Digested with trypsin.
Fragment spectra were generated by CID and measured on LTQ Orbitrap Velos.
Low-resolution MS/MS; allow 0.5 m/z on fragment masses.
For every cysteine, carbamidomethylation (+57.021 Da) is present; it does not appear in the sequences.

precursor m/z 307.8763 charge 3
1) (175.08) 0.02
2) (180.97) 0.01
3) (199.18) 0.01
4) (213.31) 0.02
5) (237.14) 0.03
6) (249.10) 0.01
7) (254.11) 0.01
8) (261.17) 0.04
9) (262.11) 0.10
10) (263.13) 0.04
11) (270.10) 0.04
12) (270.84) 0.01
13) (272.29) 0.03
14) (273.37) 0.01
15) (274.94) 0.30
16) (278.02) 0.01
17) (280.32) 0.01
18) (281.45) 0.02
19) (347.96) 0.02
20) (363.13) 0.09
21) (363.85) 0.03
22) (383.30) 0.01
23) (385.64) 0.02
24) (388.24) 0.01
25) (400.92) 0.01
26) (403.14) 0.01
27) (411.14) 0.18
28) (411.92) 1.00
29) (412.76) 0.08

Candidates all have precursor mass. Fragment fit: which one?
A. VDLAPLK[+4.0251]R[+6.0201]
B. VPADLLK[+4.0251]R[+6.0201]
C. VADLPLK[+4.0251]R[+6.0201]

Candidate B.

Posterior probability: 0.95
Fragment assignments:
- y7(2+), 411.92
- y7(3+), 274.94
- y6(2+), 363.13
- y4(2+), 270.10